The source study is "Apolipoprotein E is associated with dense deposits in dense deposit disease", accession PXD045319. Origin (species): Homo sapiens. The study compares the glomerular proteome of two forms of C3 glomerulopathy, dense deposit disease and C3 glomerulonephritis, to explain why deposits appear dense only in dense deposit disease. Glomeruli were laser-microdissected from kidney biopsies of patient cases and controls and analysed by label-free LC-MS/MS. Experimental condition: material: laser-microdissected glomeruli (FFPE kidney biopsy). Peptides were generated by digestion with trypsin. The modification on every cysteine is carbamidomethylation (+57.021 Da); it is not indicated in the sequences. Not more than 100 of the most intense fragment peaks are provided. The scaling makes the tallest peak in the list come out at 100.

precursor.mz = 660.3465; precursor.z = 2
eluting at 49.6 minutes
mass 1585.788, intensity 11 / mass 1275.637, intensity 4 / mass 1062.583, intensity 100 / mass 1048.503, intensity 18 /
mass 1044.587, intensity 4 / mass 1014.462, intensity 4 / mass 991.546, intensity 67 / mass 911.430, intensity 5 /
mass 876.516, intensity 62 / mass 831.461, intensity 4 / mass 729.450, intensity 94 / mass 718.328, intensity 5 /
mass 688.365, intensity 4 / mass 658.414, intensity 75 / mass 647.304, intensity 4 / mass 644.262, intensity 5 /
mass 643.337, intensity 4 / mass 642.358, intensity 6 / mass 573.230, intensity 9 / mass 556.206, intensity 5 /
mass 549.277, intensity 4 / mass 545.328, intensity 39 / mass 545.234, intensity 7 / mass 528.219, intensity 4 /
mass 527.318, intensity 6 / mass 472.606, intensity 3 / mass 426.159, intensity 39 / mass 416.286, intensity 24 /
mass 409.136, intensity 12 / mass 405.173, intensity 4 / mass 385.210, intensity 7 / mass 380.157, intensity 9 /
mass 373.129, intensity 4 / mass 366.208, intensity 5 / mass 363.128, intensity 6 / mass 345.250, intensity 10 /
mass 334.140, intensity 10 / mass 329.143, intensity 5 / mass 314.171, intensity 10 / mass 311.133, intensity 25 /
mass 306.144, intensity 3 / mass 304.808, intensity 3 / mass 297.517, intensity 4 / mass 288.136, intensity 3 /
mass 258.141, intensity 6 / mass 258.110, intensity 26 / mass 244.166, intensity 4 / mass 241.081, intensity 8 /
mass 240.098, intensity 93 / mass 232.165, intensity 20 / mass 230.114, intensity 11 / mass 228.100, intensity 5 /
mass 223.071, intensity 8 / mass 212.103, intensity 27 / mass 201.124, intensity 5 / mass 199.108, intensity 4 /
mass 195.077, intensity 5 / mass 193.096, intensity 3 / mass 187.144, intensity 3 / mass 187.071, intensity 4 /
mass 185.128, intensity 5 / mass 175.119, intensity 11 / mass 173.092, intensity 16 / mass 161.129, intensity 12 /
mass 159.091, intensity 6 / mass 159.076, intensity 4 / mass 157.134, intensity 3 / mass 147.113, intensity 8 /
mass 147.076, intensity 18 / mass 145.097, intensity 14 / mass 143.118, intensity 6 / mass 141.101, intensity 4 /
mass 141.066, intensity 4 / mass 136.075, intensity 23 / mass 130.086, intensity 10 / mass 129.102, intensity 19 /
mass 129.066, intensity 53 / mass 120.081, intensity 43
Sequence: no peptide assigned